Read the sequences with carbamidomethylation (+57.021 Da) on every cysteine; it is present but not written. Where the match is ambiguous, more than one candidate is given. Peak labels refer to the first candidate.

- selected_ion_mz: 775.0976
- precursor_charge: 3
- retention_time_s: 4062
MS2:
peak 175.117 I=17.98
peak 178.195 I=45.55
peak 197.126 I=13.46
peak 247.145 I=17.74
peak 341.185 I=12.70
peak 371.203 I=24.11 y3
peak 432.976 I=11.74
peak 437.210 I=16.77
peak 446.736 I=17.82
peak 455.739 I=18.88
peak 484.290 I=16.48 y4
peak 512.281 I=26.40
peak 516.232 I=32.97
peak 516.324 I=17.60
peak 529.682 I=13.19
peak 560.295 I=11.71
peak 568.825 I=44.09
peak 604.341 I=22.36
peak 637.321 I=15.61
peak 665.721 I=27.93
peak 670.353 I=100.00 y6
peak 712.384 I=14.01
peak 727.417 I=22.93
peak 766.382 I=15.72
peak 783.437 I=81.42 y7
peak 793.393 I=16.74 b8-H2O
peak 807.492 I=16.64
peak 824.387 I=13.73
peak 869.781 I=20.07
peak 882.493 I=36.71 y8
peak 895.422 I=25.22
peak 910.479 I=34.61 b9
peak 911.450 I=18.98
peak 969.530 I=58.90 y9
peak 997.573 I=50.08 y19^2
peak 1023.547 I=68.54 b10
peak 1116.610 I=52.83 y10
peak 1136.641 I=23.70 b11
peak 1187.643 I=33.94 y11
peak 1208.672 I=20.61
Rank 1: TPMPPISSVLLAFSVLGELHSK
Match probability: 0.98
Modifications: none
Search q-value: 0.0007
Protein match: Centromere/kinetochore protein zw10 homolog (ZW10, O43264)
Species: Homo sapiens
Observed mass: 2322.271 Da
Stretches of unproven order: T1-M3, P4-V9, G17-E18, H20-K22

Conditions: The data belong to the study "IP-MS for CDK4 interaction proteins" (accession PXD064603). organism=Homo sapiens. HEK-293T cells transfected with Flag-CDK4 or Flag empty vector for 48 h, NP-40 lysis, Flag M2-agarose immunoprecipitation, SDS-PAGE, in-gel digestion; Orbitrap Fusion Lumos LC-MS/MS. Conditions of this sample: strain: HEK-293T; material: cells; genotype: Flag empty vector; treatment: anti-Flag immunoprecipitation; time: 48 h after transfection; extract: Flag M2-agarose pull-down, SDS-PAGE. The proteins had been digested by trypsin. Precursors were fragmented using HCD; instrument: Orbitrap Fusion Lumos.